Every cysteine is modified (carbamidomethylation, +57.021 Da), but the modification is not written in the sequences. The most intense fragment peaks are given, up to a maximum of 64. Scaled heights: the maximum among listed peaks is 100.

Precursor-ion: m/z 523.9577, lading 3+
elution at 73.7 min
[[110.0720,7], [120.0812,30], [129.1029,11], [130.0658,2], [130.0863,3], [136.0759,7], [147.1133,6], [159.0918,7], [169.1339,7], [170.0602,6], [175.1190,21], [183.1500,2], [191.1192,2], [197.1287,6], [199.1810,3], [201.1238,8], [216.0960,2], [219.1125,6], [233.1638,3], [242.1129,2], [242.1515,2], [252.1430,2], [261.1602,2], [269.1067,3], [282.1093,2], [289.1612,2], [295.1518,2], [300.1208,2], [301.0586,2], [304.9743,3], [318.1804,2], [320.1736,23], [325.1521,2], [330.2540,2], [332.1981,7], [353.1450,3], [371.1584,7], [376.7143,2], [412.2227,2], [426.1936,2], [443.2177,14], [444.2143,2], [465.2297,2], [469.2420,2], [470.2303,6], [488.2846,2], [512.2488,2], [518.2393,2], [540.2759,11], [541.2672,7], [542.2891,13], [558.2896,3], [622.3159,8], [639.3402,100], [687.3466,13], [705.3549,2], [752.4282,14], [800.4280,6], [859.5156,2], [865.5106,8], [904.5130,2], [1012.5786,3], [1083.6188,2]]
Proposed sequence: QSTAVAFLLPVMHR
ID confidence: near certain
Lower-ranked matches: none in contention
Modifications: none | Formula: C71H116N20O18S | Error: +1.0 ppm | Share of listed intensity explained: 80% | Bonds covered: 9 of 13 | Protein's organism: Dreissena polymorpha | Neutral mass: 1568.851 Da
Fragment matches:
| m/z | ion |
|---|---|
| 639.3402 | y5 |
| 120.0812 | imm(F) |
| 320.1736 | y5^2 |
| 175.1190 | y1 |
| 752.4282 | y6 |
| 443.2177 | y3 |
| 687.3466 | b7-H2O |
| 542.2891 | y4 |
| 540.2759 | b6-H2O |
| 865.5106 | y7 |
| 622.3159 | y5-NH3 |
| 169.1339 | int PV-CO |
| 541.2672 | b6-NH3 |
| 332.1981 | int AFL |
| 371.1584 | b4-NH3 |
| 110.0720 | imm(H) |
| 219.1125 | int AF |
| 800.4280 | b8-H2O |
| 197.1287 | int PV |
| 470.2303 | b5-NH3 |
| 1012.5786 | y8 |
| 269.1067 | int MH |
| 233.1638 | int FL-CO |
| 558.2896 | b6 |
| 465.2297 | int PVMH |
| 242.1515 | int AVA |
| 705.3549 | b7 |
| 1083.6188 | y9 |
| 295.1518 | y2-NH3 |
| 300.1208 | b3-NH3 |
| 318.1804 | int VAF |
| 469.2420 | b5-H2O |
| 216.0960 | b2 |
| 376.7143 | y6^2 |
| 191.1192 | int AF-CO |
| 426.1936 | y3-NH3 |
| 261.1602 | int FL |

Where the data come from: Species of origin: Dreissena polymorpha. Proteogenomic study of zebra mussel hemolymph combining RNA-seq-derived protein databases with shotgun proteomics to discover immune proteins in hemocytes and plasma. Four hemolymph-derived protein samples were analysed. Proteolytic enzyme: trypsin. The instrument in this experiment was Q Exactive.